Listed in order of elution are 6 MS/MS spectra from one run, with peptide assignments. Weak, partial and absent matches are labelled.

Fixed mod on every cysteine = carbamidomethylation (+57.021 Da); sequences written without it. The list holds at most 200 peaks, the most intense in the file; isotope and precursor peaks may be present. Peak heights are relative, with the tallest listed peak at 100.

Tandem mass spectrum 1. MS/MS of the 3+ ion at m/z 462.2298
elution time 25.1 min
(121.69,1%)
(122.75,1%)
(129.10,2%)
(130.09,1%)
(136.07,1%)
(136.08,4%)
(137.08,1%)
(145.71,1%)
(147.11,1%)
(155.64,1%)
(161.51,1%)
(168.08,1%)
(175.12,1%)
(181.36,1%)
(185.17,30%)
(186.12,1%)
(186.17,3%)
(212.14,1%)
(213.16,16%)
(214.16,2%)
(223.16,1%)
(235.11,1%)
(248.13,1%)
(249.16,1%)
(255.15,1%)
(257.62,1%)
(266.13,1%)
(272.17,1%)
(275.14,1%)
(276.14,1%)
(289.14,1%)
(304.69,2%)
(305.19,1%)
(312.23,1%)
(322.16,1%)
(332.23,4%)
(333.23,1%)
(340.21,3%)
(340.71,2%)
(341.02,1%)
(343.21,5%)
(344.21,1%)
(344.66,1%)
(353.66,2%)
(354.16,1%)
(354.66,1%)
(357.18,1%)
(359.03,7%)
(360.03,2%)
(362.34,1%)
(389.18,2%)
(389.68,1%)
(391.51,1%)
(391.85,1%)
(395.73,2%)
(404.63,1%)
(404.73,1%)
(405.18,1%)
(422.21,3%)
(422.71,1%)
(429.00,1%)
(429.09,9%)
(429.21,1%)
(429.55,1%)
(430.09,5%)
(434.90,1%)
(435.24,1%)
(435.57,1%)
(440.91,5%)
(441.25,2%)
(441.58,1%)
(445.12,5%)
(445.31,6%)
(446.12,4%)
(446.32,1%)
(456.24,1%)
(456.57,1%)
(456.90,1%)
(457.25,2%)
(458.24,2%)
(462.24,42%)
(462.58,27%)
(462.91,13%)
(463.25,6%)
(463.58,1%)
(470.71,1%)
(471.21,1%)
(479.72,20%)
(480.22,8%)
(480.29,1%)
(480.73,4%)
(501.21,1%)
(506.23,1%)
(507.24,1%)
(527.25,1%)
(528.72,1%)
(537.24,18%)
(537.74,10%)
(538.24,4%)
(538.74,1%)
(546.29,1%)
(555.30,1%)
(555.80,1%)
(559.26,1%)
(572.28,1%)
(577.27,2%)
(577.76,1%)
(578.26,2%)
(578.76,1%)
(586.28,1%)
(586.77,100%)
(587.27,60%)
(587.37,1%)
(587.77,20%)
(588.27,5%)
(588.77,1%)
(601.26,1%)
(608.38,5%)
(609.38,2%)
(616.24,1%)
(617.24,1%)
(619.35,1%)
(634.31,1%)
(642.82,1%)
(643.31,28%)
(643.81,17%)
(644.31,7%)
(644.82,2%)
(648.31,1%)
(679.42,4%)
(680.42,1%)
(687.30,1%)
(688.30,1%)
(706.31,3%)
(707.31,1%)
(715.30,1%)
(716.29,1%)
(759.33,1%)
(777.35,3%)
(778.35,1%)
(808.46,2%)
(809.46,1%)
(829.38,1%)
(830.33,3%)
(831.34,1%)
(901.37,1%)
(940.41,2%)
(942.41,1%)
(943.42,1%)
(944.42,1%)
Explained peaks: y1 175.12 | a2 185.17 | a2 isotope 186.17 | b2 213.16 | b2 isotope 214.16 | y2-NH3 255.15 | y2 272.17 | b3 312.23 | y3 343.21 | y3 isotope 344.21 | y10+++ 391.51 | y7++ 422.21 | y7++ isotope 422.71 | y11+++ 429.21 | y11+++ isotope 429.55 | y4 458.24 | y8++ 479.72 | y8++ isotope 480.22 | y8++ 2nd isotope 480.73 | int. DDRN 501.21 | y9-NH3++ 528.72 | y9++ 537.24 | y9++ isotope 537.74 | y9++ 2nd isotope 538.24 | y9++ 3rd isotope 538.74 | y10++ 586.77 | y10++ isotope 587.27 | y10++ 2nd isotope 587.77 | y10++ 3rd isotope 588.27 | y11-H2O++ 634.31 | y11++ 643.31 | y11++ isotope 643.81 | y11++ 2nd isotope 644.31 | y11++ 3rd isotope 644.82 | y6 687.30
Candidates, best first: {"VLVDDRNDN[Deamidated]APR": 0.65, "VLVDDRN[Deamidated]DNAPR": 0.25}
Positional isomers that this scan does not fully resolve.

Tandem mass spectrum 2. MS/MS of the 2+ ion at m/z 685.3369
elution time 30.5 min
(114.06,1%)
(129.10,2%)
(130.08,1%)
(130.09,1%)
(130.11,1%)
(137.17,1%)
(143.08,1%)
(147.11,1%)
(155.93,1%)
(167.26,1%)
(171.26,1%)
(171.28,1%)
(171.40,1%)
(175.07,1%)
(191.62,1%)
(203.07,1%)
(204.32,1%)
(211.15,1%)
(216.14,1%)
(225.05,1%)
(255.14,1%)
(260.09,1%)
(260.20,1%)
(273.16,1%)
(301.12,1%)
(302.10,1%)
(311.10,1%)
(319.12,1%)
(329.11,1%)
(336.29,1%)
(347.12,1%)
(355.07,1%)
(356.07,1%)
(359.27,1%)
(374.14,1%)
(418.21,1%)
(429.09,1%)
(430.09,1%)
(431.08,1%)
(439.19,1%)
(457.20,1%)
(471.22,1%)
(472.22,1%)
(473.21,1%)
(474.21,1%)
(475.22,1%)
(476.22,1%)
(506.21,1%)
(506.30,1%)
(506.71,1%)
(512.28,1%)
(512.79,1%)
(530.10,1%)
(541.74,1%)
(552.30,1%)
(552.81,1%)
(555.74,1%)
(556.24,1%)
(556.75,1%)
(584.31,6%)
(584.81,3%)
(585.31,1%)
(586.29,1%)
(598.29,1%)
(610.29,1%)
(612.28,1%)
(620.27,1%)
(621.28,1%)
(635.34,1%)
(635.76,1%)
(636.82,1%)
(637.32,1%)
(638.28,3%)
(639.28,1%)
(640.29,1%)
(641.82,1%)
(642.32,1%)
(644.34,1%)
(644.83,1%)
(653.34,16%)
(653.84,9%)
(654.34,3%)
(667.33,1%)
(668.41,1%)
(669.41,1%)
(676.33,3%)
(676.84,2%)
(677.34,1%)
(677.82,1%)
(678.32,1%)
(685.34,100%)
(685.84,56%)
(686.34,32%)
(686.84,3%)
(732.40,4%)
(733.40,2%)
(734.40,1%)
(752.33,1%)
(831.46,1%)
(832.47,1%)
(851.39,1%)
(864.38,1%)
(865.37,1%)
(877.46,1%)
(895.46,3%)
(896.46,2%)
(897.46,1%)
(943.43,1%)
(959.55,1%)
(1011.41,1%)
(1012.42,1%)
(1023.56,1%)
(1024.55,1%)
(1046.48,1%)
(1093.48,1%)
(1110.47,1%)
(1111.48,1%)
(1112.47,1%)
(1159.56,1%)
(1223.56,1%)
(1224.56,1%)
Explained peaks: y1-H2O 129.10 | y1-NH3 130.09 | y1-H2O isotope 130.11 | y1 147.11 | a2 175.07 | b2 203.07 | int. SK 216.14 | int. GSK-H2O 255.14 | b3 260.09 | y2 260.20 | int. GSK 273.16 | a4 319.12 | b4-H2O 329.11 | b4 347.12 | y3 359.27 | int. PEM[Oxidation] 374.14 | b5-H2O 457.20 | int. PEM[Oxidation]V 473.21 | b5 475.22 | b5 isotope 476.22 | b9++ 506.21 | y4 506.30 | b9++ isotope 506.71 | y8++ 512.28 | y8++ isotope 512.79 | b10++ 555.74 | b10++ isotope 556.24 | b10++ 2nd isotope 556.75 | y10++ 584.31 | y10++ isotope 584.81 | y10++ 2nd isotope 585.31 | int. PEM[Oxidation]VL 586.29 | a6 610.29 | b11++ 612.28 | b6-H2O 620.27 | b6-H2O isotope 621.28 | y5 635.34 | b6 638.28 | b6 isotope 639.28 | y11++ 641.82 | y11++ isotope 642.32 | precursor-CH4SO++ 653.34 | precursor-CH4SO++ isotope 653.84 | precursor-CH4SO++ 2nd isotope 654.34 | precursor-H2O++ 676.33 | precursor-H2O++ isotope 676.84 | precursor-H2O++ 2nd isotope 677.34 | precursor++ 685.34 | precursor++ isotope 685.84 | precursor++ 2nd isotope 686.34 | precursor++ 3rd isotope 686.84 | y6 732.40 | y6 isotope 733.40 | y6 2nd isotope 734.40 | y7-CH4SO 831.46 | y7-CH4SO isotope 832.47 | b8 864.38 | y7-H2O 877.46 | y7 895.46 | y7 isotope 896.46 | y7 2nd isotope 897.46 | y8-CH4SO 959.55 | b9 1011.41 | b9 isotope 1012.42 | y8 1023.56 | y8 isotope 1024.55 | b10-CH4SO 1046.48 | b10 1110.47 | b10 isotope 1111.48 | b11-CH4SO 1159.56 | b11 1223.56 | b11 isotope 1224.56
Candidates, best first: {"SDGSKYPEM[Oxidation]VLK": 0.99}
Monoisotopic mass: 1368.6595 Da
Intensity explained: 97%
Residues whose order the peaks leave open: none

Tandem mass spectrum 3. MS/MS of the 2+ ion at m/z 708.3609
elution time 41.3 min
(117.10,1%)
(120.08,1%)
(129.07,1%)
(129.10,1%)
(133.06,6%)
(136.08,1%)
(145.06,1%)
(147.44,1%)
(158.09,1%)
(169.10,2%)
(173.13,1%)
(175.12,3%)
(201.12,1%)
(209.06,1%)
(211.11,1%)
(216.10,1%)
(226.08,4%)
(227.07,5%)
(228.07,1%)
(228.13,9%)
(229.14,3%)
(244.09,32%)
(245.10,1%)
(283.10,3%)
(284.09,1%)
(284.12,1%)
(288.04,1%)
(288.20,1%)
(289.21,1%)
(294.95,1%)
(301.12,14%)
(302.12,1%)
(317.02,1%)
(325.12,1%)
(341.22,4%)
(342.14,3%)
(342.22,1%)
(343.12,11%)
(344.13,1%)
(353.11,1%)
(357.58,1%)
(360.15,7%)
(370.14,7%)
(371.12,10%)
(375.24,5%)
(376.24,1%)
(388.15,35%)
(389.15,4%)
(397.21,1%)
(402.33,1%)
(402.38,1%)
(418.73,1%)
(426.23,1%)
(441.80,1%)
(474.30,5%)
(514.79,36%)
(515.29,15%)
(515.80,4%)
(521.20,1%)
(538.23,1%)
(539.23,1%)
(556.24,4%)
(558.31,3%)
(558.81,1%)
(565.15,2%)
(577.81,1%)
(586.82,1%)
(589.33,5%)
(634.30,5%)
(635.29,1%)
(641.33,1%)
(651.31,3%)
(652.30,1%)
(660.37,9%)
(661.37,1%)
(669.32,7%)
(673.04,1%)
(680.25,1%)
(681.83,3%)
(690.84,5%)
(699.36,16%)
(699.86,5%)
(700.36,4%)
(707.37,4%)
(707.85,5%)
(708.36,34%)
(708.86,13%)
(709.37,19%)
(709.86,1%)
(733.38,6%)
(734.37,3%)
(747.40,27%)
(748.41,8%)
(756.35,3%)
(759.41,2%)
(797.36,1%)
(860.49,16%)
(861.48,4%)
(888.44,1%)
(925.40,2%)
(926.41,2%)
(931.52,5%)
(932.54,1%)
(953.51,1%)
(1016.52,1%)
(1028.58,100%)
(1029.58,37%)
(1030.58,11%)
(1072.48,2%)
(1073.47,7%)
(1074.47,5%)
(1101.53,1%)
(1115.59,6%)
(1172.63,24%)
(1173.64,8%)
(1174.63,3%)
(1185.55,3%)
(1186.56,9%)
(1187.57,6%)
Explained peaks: int. GS 145.06 | y1-NH3 158.09 | int. PA 169.10 | int. LS-CO 173.13 | y1 175.12 | int. LS 201.12 | a2 216.10 | b2-H2O 226.08 | b2-NH3 227.07 | b2-NH3 isotope 228.07 | b2 244.09 | b2 isotope 245.10 | b3-H2O 283.10 | b3-NH3 284.09 | y2 288.20 | b3 301.12 | b3 isotope 302.12 | a4 360.15 | b4-H2O 370.14 | b4-NH3 371.12 | y3 375.24 | y3 isotope 376.24 | b4 388.15 | b4 isotope 389.15 | y4 474.30 | y10++ 514.79 | y10++ isotope 515.29 | y10++ 2nd isotope 515.80 | b6-H2O 538.23 | b6 556.24 | y11++ 558.31 | y11++ isotope 558.81 | y12-H2O++ 577.81 | y12++ 586.82 | y5 589.33 | a7 641.33 | b7-H2O 651.31 | b7-NH3 652.30 | y6 660.37 | y6 isotope 661.37 | b7 669.32 | precursor-H2O++ 699.36 | y7 747.40 | y7 isotope 748.41 | b8 756.35 | y8 860.49 | y9 931.52 | y10 1028.58 | y10 isotope 1029.58 | y10 2nd isotope 1030.58 | y12 1172.63 | y12 isotope 1173.64 | y12 2nd isotope 1174.63
Candidates, best first: {"DQGSPALSAN[Deamidated]VSLR": 0.99}
Monoisotopic mass: 1414.7052 Da
Intensity explained: 69%
Residues whose order the peaks leave open: D1-Q2

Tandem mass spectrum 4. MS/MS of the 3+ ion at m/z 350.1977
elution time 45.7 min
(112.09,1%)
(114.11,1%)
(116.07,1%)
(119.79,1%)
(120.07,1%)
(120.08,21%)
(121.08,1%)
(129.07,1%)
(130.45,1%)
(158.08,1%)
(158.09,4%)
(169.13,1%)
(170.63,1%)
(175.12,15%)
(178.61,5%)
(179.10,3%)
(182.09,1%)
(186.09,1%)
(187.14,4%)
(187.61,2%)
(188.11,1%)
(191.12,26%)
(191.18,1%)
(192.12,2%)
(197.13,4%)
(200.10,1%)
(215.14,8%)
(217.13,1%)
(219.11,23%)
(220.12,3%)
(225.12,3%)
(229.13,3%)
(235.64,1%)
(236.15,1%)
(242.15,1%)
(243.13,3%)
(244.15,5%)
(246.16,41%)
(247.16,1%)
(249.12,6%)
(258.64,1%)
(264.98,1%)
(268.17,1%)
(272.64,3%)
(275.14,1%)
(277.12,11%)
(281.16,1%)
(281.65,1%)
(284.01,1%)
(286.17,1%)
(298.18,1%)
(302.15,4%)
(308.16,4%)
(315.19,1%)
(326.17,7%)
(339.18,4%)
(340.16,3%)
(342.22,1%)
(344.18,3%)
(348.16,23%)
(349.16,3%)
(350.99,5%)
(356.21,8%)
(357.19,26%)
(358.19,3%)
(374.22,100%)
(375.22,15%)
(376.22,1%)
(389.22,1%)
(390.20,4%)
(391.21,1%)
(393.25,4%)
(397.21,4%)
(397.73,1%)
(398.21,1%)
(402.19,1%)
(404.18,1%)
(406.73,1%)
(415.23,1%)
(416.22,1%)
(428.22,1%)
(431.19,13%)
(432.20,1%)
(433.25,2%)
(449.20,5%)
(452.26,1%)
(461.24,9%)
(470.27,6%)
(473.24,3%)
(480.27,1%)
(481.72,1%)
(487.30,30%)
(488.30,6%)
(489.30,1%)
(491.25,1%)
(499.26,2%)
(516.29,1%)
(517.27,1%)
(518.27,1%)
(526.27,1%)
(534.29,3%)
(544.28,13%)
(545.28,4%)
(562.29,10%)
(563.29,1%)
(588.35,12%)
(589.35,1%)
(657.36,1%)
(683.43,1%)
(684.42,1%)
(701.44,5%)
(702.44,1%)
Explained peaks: immonium R-NH3 112.09 | immonium F 120.08 | immonium F isotope 121.08 | y1-NH3 158.09 | y1 175.12 | y3-NH3++ 179.10 | int. LT-CO 187.14 | y3++ 187.61 | y3++ isotope 188.11 | a2 191.12 | a2 isotope 192.12 | int. LT-H2O 197.13 | int. QA 200.10 | int. LT 215.14 | b2 219.11 | b2 isotope 220.12 | int. EL-H2O 225.12 | y2-NH3 229.13 | y4-NH3++ 235.64 | int. LQ 242.15 | int. EL 243.13 | y4++ 244.15 | y2 246.16 | y2 isotope 247.16 | int. FE-CO 249.12 | int. FE 277.12 | y5-NH3++ 286.17 | int. ELT-H2O 326.17 | y6-H2O++ 342.22 | int. ELT 344.18 | b3 348.16 | b3 isotope 349.16 | y3-H2O 356.21 | y3-NH3 357.19 | y3-NH3 isotope 358.19 | y3 374.22 | y3 isotope 375.22 | y3 2nd isotope 376.22 | int. FEL 390.20 | int. FEL isotope 391.21 | y7-H2O++ 406.73 | a4 433.25 | b4 461.24 | y4-NH3 470.27 | y8-H2O++ 480.27 | y4 487.30 | y4 isotope 488.30 | int. FELT 491.25 | a5 534.29 | b5-H2O 544.28 | b5-H2O isotope 545.28 | b5 562.29 | b5 isotope 563.29 | y5 588.35 | y5 isotope 589.35 | b6-H2O 657.36 | y6 701.44 | y6 isotope 702.44
Candidates, best first: {"AFELTLQAR": 0.99}
Monoisotopic mass: 1047.5713 Da
Intensity explained: 84%
Residues whose order the peaks leave open: A1-F2

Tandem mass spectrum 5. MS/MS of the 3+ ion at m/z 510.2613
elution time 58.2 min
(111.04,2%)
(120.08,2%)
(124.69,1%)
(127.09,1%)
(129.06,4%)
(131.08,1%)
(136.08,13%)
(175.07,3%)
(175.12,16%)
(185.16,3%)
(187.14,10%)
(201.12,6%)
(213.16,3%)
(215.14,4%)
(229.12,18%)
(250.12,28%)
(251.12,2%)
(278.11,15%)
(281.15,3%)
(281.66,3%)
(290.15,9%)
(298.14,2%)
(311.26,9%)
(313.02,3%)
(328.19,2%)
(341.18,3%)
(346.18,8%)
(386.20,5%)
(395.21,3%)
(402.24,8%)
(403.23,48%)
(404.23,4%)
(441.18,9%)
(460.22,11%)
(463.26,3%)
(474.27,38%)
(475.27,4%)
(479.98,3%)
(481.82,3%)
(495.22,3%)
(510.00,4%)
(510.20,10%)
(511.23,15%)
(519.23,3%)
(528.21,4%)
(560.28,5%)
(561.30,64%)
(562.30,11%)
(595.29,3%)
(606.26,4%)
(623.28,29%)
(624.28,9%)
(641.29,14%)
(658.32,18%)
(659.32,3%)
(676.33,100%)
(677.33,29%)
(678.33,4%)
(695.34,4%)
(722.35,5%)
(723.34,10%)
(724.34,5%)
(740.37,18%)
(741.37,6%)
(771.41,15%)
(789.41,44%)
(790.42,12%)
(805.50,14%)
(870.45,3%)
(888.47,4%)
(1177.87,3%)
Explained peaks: immonium Y 136.08 | y1 175.12 | int. LV-CO 185.16 | int. SL 201.12 | int. LV 213.16 | int. LD 229.12 | a2 250.12 | a2 isotope 251.12 | b2 278.11 | y5++ 281.15 | y2 290.15 | int. VLD 328.19 | y3-NH3 386.20 | y7++ 395.21 | y3 403.23 | y3 isotope 404.23 | b3 441.18 | int. YSLV 463.26 | y4 474.27 | y4 isotope 475.27 | b4 528.21 | y5 561.30 | y5 isotope 562.30 | b5-H2O 623.28 | b5-H2O isotope 624.28 | b5 641.29 | y6-H2O 658.32 | y6-H2O isotope 659.32 | y6 676.33 | y6 isotope 677.33 | y6 2nd isotope 678.33 | b6-H2O 722.35 | b6-NH3 723.34 | b6-NH3 isotope 724.34 | b6 740.37 | b6 isotope 741.37 | y7-H2O 771.41 | y7 789.41 | y7 isotope 790.42
Candidates, best first: {"NYYSLVLDSALDR": 0.99}
Monoisotopic mass: 1527.7569 Da
Intensity explained: 80%
Residues whose order the peaks leave open: N1-Y2

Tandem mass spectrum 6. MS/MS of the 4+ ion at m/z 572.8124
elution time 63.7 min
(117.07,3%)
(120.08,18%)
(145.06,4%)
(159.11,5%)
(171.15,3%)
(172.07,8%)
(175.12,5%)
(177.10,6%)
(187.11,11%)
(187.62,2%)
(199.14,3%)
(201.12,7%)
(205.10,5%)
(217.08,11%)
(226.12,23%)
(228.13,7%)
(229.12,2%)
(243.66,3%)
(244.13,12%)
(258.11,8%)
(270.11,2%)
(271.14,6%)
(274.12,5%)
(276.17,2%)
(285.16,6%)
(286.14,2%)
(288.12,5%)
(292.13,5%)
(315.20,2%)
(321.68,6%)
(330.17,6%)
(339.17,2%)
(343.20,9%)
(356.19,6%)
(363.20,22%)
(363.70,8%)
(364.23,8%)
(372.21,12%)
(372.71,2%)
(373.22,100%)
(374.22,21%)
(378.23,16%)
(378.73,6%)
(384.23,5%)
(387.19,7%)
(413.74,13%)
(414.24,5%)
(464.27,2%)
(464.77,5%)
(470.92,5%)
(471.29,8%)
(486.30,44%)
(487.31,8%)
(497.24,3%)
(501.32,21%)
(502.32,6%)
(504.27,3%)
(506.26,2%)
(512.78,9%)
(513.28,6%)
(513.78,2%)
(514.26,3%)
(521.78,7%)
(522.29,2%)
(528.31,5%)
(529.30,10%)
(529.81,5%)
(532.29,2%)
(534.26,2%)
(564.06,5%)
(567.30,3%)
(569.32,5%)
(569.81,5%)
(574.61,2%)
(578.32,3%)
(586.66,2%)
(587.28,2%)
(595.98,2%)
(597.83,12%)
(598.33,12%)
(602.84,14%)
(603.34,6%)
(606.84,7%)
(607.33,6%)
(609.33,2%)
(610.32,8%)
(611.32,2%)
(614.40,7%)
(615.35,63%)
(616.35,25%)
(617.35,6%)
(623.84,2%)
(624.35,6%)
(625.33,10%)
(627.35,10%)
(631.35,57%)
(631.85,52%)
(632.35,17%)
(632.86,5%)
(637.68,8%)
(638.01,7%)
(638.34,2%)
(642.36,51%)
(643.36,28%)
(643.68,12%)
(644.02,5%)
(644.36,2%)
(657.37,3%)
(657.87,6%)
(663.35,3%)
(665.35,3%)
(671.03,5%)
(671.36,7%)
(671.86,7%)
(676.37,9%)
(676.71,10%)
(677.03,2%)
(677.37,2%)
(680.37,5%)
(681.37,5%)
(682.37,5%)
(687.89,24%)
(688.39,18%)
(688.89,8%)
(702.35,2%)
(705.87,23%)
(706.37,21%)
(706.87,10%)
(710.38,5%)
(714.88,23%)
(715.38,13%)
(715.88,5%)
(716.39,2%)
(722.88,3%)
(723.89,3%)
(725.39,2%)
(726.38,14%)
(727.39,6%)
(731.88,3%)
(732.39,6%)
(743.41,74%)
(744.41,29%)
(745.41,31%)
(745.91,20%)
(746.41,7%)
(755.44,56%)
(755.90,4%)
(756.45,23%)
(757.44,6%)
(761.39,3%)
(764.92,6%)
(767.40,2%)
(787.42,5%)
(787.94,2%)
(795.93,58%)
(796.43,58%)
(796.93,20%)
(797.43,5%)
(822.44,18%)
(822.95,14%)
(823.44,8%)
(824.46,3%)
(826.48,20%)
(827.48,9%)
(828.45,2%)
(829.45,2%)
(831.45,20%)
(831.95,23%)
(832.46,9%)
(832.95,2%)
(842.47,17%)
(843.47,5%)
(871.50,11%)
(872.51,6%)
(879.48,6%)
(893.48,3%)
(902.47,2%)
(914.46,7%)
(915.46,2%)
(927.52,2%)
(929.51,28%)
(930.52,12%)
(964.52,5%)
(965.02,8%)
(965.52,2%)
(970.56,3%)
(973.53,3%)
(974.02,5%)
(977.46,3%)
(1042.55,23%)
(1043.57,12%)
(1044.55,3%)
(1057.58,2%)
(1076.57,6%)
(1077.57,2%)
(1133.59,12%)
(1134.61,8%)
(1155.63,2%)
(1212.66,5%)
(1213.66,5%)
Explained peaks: a2 117.07 | immonium F 120.08 | b2 145.06 | b3-H2O 226.12 | b3 244.13 | int. ATD-H2O 270.11 | int. VGN 271.14 | int. GFS-H2O 274.12 | int. GNL 285.16 | int. DLG 286.14 | int. ATD 288.12 | int. GFS 292.13 | a4 315.20 | int. TDL 330.17 | b4 343.20 | int. GNLA 356.19 | int. VGNL 384.23 | int. TDLG 387.19 | b6-NH3 497.24 | y4 501.32 | y4 isotope 502.32 | b6 514.26 | y9++ 529.30 | y9++ isotope 529.81 | y10++ 602.84 | y10++ isotope 603.34 | b7-H2O 609.33 | b7-NH3 610.32 | y5 614.40 | b7 627.35 | y11++ 631.35 | y11++ isotope 631.85 | y11++ 2nd isotope 632.35 | y11++ 3rd isotope 632.86 | b8-H2O 680.37 | b8-H2O isotope 681.37 | y19+++ 682.37 | y12++ 687.89 | y12++ isotope 688.39 | y12++ 2nd isotope 688.89 | y13++ 745.41 | y13++ isotope 745.91 | y13++ 2nd isotope 746.41 | y14-NH3++ 787.42 | y14++ 795.93 | y14++ isotope 796.43 | y14++ 2nd isotope 796.93 | y14++ 3rd isotope 797.43 | y15-H2O++ 822.44 | y15-H2O++ isotope 822.95 | y15-H2O++ 2nd isotope 823.44 | y15++ 831.45 | y15++ isotope 831.95 | y15++ 2nd isotope 832.46 | y7 871.50 | y16-NH3++ 879.48 | b10 914.46 | b10 isotope 915.46 | y18-H2O++ 964.52 | y18-NH3++ 965.02 | y18-NH3++ isotope 965.52 | y18++ 973.53 | y18++ isotope 974.02
Candidates, best first: {"GSVVGNLATDLGFSVQELPTRK": 0.99}
Monoisotopic mass: 2287.2172 Da
Intensity explained: 37%
Residues whose order the peaks leave open: G1-S2, G5-N6, S14-V15, Q16-E17, P19-K22

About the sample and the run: The sample originates from Homo sapiens. Enzymatic digestion was performed using trypsin. Fragmented using HCD.